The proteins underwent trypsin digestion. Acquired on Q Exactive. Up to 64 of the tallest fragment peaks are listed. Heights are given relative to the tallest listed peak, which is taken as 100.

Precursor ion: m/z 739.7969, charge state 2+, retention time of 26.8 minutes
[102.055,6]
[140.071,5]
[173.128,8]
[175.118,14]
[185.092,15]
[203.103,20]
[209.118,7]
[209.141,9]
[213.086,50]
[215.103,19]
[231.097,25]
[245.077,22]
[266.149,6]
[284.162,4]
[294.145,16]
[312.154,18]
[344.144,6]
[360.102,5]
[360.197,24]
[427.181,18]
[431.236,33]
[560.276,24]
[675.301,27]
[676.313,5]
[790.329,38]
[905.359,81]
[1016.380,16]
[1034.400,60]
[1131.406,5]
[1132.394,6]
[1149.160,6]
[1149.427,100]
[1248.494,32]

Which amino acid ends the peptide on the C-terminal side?
R (arginine).

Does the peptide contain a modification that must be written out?
The answer is no.

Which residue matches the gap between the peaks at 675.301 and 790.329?
The observed gap, 115.028, agrees with the residue mass of aspartate (D), 115.027.

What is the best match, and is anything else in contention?
ETVDEDDDEAGQR (almost certain, 99%)

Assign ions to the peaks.
175.118 (y_1+), 360.197 (y_3+), 431.236 (y_4+), 560.276 (y_5+), 675.301 (y_6+), 790.329 (y_7+), 905.359 (y_8+), 1034.400 (y_9+), 1149.427 (y_10+), 1248.494 (y_11+), 231.097 (b_2+), 1016.380 (y_9-H2O+), 1131.406 (y_10-H2O+), 1132.394 (y_10-NH3+), 213.086 (b_2-H2O+), 312.154 (b_3-H2O+), 427.181 (b_4-H2O+), 102.055 (a_1+), 203.103 (a_2+), 215.103 (VD internal), 245.077 (DE internal), 344.144 (VDE internal), 360.102 (DED internal)

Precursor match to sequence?
We calculate m/z 739.7975, so the error is -0.8 ppm.

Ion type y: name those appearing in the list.
y1, y3, y4, y5, y6, y7, y8, y9, y10 and y11.

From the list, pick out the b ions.
b2.

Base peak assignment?
That peak, m/z 1149.427, is y_10+: the last 10 residues (DEDDDEAGQR), charge 1+.